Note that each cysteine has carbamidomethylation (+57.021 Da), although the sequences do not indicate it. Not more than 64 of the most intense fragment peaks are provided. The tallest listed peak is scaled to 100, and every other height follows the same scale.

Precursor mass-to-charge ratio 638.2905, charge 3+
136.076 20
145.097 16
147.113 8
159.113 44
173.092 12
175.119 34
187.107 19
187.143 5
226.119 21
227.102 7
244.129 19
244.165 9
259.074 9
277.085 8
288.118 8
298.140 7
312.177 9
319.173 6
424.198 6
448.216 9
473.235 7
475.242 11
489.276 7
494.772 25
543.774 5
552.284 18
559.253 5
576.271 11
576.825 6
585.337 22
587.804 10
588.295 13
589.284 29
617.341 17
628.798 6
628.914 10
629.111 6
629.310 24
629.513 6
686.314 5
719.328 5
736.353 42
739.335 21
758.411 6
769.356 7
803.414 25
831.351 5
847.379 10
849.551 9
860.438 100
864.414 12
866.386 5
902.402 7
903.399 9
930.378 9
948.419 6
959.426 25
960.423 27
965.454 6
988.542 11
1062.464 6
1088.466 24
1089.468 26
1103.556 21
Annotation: Y immonium 136.076, y1 175.119, b2-H2O 259.074, b2 277.085, y2 312.177, y6-NH3++ 424.198, y3 475.242, y4 589.284, b6-H2O 686.314, y5-NH3 719.328, y5 736.353, y12++ 769.356, y6-NH3 847.379, y6 864.414, y7 965.454
Best match: EM[Oxidation]VKAEEDTQFNYHR
ID confidence: confident, 99%
Runners-up: none
PTMs: oxidation on M2
Elemental formula: C81H121N23O29S
Error: +3.9 ppm
Bonds covered: 9 of 14
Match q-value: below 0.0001
Protein: Structural maintenance of chromosomes protein 1A (SMC1A, Q14683)
Protein's organism: Homo sapiens
Precursor neutral mass: 1911.850 Da

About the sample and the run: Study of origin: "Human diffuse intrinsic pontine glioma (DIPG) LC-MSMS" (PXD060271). The sample is from Homo sapiens. Digestion protease: trypsin. Tandem mass spectra were obtained on Q Exactive HF by means of HCD fragmentation.